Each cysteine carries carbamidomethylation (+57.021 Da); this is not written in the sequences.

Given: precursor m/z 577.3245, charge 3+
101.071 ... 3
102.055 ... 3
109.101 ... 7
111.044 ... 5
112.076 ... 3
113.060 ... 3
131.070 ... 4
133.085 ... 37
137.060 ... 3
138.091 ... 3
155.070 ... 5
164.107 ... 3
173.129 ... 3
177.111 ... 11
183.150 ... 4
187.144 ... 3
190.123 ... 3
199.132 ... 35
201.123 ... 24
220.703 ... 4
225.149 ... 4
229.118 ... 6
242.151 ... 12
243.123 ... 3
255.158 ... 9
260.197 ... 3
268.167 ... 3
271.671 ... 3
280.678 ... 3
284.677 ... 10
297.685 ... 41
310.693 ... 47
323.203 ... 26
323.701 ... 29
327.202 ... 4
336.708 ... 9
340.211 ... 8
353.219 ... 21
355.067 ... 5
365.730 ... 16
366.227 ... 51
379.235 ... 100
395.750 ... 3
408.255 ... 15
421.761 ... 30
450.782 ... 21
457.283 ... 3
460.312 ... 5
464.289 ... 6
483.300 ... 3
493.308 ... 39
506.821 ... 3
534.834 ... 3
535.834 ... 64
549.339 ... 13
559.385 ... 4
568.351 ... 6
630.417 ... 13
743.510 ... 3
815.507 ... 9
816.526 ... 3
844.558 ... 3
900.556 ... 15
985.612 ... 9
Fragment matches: 260.20 -> y2 +LK | 187.14 -> y3²⁺ +I | 460.31 -> y4 +S | 559.39 -> y5 +V | 630.42 -> y6 +A | 743.51 -> y7 +I | 844.56 -> y8 +T | 229.12 -> b2 +DL | 201.12 -> a2 | 101.07 -> Q immonium | 102.06 -> E immonium
Possible sequences:
1) DLSLQEAETIAVSILK, strong, 90%
Explained intensity: 8%
Bonds covered: 8 of 15
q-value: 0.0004
Precursor neutral mass: 1728.952 Da
Order not fixed by the main ion series: D1-L2, S3-E8, L15-K16

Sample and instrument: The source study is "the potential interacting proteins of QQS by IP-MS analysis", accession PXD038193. Sampled organism(s): Arabidopsis thaliana. Sample conditions: material: anthers; time: flower stage 12-15; genotype: wild type; extract: anti-FLAG immunoprecipitation. The digestion used trypsin. Instrument and fragmentation method: LTQ, HCD.